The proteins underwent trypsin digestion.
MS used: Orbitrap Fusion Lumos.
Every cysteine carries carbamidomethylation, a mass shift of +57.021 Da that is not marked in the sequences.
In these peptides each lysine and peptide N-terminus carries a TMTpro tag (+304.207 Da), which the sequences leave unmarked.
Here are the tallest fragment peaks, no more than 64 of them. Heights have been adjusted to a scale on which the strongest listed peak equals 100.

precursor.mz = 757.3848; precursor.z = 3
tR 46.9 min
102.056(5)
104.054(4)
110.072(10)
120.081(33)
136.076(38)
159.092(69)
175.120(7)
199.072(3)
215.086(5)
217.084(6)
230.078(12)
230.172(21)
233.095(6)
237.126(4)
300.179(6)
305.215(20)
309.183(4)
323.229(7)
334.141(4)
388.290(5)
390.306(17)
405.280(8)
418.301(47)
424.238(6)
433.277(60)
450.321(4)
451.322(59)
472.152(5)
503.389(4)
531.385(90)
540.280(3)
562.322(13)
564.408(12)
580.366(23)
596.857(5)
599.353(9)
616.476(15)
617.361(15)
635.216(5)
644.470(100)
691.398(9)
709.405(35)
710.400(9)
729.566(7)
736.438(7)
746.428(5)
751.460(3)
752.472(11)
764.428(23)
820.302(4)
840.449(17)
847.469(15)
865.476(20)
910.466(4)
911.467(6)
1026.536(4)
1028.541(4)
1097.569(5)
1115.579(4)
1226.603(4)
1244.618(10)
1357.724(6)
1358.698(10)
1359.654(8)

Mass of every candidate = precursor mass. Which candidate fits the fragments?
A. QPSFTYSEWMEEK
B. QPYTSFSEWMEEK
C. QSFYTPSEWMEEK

A; QPSFTYSEWMEEK. Per candidate, the matched b and y ions number 12 for A, 9 for B and 9 for C.

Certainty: 99%
Ion assignments: 159.09 = imm. W, 433.28 = b1, 451.32 = y1, 136.08 = imm. Y, 709.41 = y3, 120.08 = imm. F, 580.37 = y2, 764.43 = b4, 865.48 = b5, 305.22 = tag ion, 840.45 = y4, 847.47 = b5-18, 617.36 = b3, 1244.62 = b8, 599.35 = b3-18, 691.40 = y3-18, 405.28 = a1, 736.44 = a4, 217.08 = internal SE, 102.06 = imm. E, 1097.57 = b7-18, 1226.60 = b8-18, 1026.54 = y5, 104.05 = imm. M, 1115.58 = b7, 1028.54 = b6, 199.07 = internal SE-18